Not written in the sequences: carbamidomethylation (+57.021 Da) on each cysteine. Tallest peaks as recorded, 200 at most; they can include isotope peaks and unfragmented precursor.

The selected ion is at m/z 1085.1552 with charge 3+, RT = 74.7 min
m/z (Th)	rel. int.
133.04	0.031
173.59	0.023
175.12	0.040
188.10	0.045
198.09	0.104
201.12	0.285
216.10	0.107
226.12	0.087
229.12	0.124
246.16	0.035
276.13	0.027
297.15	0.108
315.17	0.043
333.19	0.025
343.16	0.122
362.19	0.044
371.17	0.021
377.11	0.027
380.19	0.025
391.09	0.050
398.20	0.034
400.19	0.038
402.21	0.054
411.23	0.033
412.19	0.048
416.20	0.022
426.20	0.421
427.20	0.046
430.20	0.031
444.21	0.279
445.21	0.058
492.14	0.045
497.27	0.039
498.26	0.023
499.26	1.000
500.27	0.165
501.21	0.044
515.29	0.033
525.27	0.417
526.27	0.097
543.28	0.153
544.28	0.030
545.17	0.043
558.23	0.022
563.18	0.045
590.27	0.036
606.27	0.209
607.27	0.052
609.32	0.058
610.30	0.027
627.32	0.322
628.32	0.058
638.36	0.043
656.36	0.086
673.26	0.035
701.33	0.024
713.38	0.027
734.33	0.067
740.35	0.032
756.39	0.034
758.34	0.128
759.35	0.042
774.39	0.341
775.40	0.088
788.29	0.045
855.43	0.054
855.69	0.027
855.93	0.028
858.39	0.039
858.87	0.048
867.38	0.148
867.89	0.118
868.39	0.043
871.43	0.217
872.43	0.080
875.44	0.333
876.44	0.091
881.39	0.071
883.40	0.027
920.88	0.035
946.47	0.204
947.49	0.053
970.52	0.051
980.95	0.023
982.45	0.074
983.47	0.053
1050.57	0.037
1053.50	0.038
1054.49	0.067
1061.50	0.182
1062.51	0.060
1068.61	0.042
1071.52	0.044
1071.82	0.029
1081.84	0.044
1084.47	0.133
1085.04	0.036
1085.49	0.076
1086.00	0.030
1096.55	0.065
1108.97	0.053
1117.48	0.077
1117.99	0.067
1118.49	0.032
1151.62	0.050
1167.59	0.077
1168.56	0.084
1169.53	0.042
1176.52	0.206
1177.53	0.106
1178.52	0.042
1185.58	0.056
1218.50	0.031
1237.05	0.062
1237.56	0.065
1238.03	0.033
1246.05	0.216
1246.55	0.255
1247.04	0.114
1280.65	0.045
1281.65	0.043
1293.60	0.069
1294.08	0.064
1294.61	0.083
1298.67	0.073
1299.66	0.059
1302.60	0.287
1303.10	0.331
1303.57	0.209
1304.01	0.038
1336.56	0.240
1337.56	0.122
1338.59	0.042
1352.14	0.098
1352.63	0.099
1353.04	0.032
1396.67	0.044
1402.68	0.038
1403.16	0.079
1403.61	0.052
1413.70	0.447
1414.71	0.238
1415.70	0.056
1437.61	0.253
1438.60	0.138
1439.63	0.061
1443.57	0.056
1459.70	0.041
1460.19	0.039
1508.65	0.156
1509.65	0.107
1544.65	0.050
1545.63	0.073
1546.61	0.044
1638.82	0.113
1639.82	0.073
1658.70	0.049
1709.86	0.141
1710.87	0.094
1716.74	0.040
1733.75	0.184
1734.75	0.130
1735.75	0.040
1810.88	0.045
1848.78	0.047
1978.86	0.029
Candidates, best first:
  DINTVLGSIHTFDPQATCDDATFQP(+15.99)CSAR - 70%
Measured neutral mass: 3252.444 Da
Peak identities: b13 at 1413.70, b4-H2O at 426.20, b5-H2O at 525.27, a2 at 201.12, b4 at 444.21, b13 isotope at 1414.71, y5 at 606.27, b5 at 543.28, b16 at 1709.86, b2 at 229.12, b3 at 343.16, b15 at 1638.82, internal PQA at 297.15, b16 isotope at 1710.87, b6 at 656.36, y8 at 982.45, b15 isotope at 1639.82, b12 at 1298.67, y7 at 881.39, y6 at 734.33, b4 isotope at 445.21, y12 at 1443.57, b16++ at 855.43, y5 isotope at 607.27, b11 at 1151.62, internal CDD at 391.09, internal DPQA at 412.19, b4-H2O isotope at 427.20, b17 at 1810.88, internal TCDD at 492.14, b12-H2O at 1280.65, b13-NH3 at 1396.67, internal HTFD at 501.21, a3 at 315.17, b6-H2O at 638.36, b12-H2O isotope at 1281.65, b22-NH3++ at 1178.52, y1 at 175.12, y9 at 1053.50, b10 at 1050.57, y2 at 246.16, y16++ at 920.88, internal PQATCD at 673.26, internal PQAT at 398.20, y21-H2O++ at 1218.50, imm(C(cam)) at 133.04, b5 isotope at 544.28, b16++ isotope at 855.93, internal TCD at 377.11, b7 at 713.38, y3 at 333.19

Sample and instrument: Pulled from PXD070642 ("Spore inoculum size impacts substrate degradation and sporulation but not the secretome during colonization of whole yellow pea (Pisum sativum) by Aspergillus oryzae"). The study covers Lathyrus oleraceus and Aspergillus oryzae RIB40. Aqueous extracts of colonized peas; SDC lysis, TCEP/CAA reduction-alkylation, Lys-C/trypsin digestion, C18 cleanup; nanoLC C18 85 min gradient, Orbitrap Exploris 480 DDA HCD, technical triplicates. The sample: material: aqueous extract of colonized pea; time: 7 days; medium: whole yellow pea (solid-state fermentation). The sample was digested using trypsin. Tandem mass spectra were obtained on Orbitrap Exploris 480.